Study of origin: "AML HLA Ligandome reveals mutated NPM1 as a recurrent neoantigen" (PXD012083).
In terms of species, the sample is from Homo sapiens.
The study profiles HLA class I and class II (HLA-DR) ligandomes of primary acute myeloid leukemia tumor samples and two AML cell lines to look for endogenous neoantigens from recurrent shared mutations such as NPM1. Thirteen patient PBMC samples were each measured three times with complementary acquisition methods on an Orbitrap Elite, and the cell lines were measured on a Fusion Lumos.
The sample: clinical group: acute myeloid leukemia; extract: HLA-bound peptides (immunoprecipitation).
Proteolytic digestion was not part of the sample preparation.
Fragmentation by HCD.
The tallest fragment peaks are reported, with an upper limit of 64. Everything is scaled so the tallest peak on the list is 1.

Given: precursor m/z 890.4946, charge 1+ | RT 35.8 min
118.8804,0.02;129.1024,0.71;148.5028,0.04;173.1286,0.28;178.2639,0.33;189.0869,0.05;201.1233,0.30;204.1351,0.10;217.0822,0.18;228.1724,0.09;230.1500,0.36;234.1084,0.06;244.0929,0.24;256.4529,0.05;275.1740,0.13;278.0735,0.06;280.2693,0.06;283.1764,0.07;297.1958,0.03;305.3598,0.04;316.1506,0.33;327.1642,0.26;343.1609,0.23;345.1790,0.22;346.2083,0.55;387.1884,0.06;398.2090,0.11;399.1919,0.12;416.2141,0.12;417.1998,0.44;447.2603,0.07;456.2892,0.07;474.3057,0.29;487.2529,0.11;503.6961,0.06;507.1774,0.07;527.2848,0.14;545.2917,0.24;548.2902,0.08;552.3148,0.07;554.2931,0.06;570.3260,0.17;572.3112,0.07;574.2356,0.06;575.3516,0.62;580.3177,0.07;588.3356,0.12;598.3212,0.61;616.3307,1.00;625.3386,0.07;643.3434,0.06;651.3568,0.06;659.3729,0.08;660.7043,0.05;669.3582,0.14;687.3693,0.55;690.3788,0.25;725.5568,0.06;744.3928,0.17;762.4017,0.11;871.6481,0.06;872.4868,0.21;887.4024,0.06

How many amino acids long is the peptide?
Residue count: 9.

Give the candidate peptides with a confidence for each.
TVDTKAAGK, probability 99%

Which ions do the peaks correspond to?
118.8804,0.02 ?;129.1024,0.71 y1-H2O;148.5028,0.04 ?;173.1286,0.28 a2;178.2639,0.33 ?;189.0869,0.05 int. DT-CO;201.1233,0.30 b2;204.1351,0.10 y2;217.0822,0.18 int. DT;228.1724,0.09 ?;230.1500,0.36 int. TK;234.1084,0.06 ?;244.0929,0.24 ?;256.4529,0.05 ?;275.1740,0.13 y3;278.0735,0.06 ?;280.2693,0.06 ?;283.1764,0.07 ?;297.1958,0.03 ?;305.3598,0.04 ?;316.1506,0.33 b3;327.1642,0.26 int. DTK-H2O;343.1609,0.23 ?;345.1790,0.22 int. DTK;346.2083,0.55 y4;387.1884,0.06 ?;398.2090,0.11 ?;399.1919,0.12 b4-H2O;416.2141,0.12 int. DTKA;417.1998,0.44 b4;447.2603,0.07 ?;456.2892,0.07 ?;474.3057,0.29 y5;487.2529,0.11 ?;503.6961,0.06 ?;507.1774,0.07 ?;527.2848,0.14 b5-H2O;545.2917,0.24 b5;548.2902,0.08 ?;552.3148,0.07 ?;554.2931,0.06 ?;570.3260,0.17 ?;572.3112,0.07 ?;574.2356,0.06 ?;575.3516,0.62 y6;580.3177,0.07 ?;588.3356,0.12 a6;598.3212,0.61 b6-H2O;616.3307,1.00 b6;625.3386,0.07 ?;643.3434,0.06 ?;651.3568,0.06 ?;659.3729,0.08 a7;660.7043,0.05 ?;669.3582,0.14 b7-H2O;687.3693,0.55 b7;690.3788,0.25 y7;725.5568,0.06 ?;744.3928,0.17 b8;762.4017,0.11 ?;871.6481,0.06 ?;872.4868,0.21 precursor-H2O;887.4024,0.06 ?